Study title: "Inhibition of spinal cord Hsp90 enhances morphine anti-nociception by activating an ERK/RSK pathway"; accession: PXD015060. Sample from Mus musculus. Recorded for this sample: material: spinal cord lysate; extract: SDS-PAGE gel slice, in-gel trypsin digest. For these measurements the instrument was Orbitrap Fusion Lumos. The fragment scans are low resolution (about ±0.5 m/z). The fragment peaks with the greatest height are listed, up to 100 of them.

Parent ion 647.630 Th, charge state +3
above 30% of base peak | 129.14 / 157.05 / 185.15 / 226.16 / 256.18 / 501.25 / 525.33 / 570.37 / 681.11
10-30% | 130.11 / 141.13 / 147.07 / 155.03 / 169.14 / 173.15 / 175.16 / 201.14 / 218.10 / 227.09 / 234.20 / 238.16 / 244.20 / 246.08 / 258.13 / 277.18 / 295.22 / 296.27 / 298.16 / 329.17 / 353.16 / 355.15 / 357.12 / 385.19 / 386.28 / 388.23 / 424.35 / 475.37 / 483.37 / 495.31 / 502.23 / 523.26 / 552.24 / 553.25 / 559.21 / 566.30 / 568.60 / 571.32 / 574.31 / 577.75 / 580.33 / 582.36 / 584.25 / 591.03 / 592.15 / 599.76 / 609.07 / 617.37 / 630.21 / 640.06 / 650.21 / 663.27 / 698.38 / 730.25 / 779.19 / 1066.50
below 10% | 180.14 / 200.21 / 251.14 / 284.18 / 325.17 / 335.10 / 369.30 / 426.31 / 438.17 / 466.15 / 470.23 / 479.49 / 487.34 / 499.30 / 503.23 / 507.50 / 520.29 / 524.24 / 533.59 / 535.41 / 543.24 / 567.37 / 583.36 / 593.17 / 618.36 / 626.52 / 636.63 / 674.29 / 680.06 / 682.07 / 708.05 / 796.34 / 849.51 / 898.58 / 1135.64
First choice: SPAEPKS[Phospho]PATVKS[Phospho]PGEAK - probable
Molecular formula: C77H131N21O33P2 | Theoretical neutral mass: 1939.8693 Da | Explained intensity: 36% | Backbone bonds with an ion: 8 of 17 | Protein match: Neurofilament heavy polypeptide (Nefh, P19246) | Residues: 577-594 | Measured neutral mass: 1939.868 Da | Stretches of unproven order: S1-P2, P5-V11, P14-E16
What each peak is: y1-H2O = 129.14 | y1 = 147.07 | a2 = 157.05 | b2 = 185.15 | y2-NH3 = 201.14 | y2 = 218.10 | b3-H2O = 238.16 | b3 = 256.18 | y3-H2O = 329.17 | y6++ = 335.10 | b4 = 385.19 | b9-H3PO4++ = 424.35 | y5 = 501.25 | y5 iso1 = 502.23 | y10-H2O++ = 525.33 | y6-H3PO4 = 570.37 | y6-H3PO4 iso1 = 571.32 | y7-H3PO4 = 698.38 | y7 = 796.34